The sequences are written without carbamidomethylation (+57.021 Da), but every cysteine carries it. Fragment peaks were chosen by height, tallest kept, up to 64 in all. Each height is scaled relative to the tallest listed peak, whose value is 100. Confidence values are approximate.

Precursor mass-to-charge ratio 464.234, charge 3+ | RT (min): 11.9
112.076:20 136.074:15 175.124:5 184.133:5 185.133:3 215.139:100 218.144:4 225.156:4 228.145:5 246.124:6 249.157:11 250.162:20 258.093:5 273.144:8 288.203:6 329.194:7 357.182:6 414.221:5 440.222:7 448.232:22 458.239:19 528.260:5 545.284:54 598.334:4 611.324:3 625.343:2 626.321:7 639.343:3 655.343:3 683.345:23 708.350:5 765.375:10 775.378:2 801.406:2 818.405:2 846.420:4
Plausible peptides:
* RAETPAGYPCIR, 0.99
Modified residues: only the fixed ones; Theoretical neutral mass: 1389.6823 Da; Intensity explained: 49%; Measured neutral mass: 1389.680 Da; Order not shown by the fragments: R1-A2, P5-A6, I11-R12
Annotated peaks: 136.074 is imm Y; 228.145 is b2; 273.144 is y4(2+); 288.203 is y2; 329.194 is a3; 357.182 is b3; 440.222 is b4-H2O; 448.232 is y3; 458.239 is b4; 528.260 is y4-NH3; 545.284 is y4; 626.321 is b6; 683.345 is b7; 708.350 is y5; 765.375 is y6; 846.420 is b8

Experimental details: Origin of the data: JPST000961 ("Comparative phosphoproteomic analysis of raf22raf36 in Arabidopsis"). The material is from Arabidopsis thaliana. The protease used was trypsin. MS instrument: TripleTOF 5600.